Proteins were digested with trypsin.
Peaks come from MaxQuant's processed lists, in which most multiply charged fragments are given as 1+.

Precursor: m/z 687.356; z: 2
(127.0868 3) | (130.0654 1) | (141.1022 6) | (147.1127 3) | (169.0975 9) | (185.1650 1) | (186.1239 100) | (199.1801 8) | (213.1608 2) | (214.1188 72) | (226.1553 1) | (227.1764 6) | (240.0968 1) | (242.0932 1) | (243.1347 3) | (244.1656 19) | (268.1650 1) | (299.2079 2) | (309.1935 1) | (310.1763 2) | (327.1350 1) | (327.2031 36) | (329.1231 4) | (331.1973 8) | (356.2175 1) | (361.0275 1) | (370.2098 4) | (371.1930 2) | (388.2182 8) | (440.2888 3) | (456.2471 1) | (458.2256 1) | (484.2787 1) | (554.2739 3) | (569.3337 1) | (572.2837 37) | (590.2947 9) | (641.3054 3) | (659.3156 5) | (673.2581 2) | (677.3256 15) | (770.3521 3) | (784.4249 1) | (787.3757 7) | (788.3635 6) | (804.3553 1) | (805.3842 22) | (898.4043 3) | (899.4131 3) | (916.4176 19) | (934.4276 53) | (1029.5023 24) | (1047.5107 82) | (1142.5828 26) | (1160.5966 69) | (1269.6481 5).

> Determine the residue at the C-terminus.
K (lysine).

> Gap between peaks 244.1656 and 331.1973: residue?
A difference of 87.0317 is observed; it matches serine (S), residue mass 87.0320.

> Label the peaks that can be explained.
147.1127 = y1 +K, 244.1656 = y2 +P, 331.1973 = y3 +S, 388.2182 = y4 +G, 590.2947 = y5 +W(+15.99), 677.3256 = y6 +S, 805.3842 = y7 +Q, 934.4276 = y8 +E, 1047.5107 = y9 +L, 1160.5966 = y10 +I, 214.1188 = b2 +NV, 327.2031 = b3 +I, 440.2888 = b4 +L, 569.3337 = b5 +E, 784.4249 = b7 +QS, 226.1553 = y2-H2O, 370.2098 = y4-H2O, 371.1930 = y4-NH3, 572.2837 = y5-H2O, 659.3156 = y6-H2O, 787.3757 = y7-H2O, 788.3635 = y7-NH3, 916.4176 = y8-H2O, 1029.5023 = y9-H2O, 1142.5828 = y10-H2O, 309.1935 = b3-H2O, 310.1763 = b3-NH3, 186.1239 = a2, 299.2079 = a3, 185.1650 = internal-VI-CO, 199.1801 = internal-IL-CO, 213.1608 = internal-VI, 227.1764 = internal-IL, 243.1347 = internal-LE, 356.2175 = internal-ILE, 458.2256 = internal-LEQS, 484.2787 = internal-ILEQ

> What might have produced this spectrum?
- NVILEQSW(+15.99)GSPK: 90%

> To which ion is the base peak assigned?
That's a2 at m/z 186.1239, in other words the first 2 residues (NV), charge 1+, minus CO.

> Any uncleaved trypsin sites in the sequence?
No site was missed.

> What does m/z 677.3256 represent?
That's y6 at m/z 677.3256, in other words the last 6 residues (SWGSPK), charge 1+.